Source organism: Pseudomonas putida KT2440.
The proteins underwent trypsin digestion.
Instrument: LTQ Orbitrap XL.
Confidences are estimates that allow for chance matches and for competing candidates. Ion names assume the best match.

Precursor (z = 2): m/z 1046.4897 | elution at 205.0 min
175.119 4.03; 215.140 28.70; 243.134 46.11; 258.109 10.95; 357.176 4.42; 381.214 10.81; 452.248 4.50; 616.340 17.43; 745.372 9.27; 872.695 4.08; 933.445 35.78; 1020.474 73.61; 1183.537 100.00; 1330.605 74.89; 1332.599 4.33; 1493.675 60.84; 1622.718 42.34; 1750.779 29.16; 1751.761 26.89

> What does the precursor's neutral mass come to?
The neutral mass is 2090.965 Da, from (m/z − 1.00728) × 2.

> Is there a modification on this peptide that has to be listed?
Negative.

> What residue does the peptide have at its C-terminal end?
The residue is arginine (R).

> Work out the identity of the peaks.
1183.537 = y11, 1330.605 = y12, 1020.474 = y10, 1493.675 = y13, 243.134 = b2, 1622.718 = y14, 933.445 = y9, 1750.779 = y16, 215.140 = a2, 616.340 = y6, 258.109 = internal GAE, 381.214 = b4-H2O, 745.372 = y7, 452.248 = b5-H2O, 357.176 = internal VGAE, 175.119 = y1

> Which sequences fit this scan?
ELVGAEYFYSGMEAGELAR (firm, 99%)

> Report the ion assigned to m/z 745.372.
Assignment for m/z 745.372: y7, i.e. the last 7 residues (EAGELAR), charge 1+.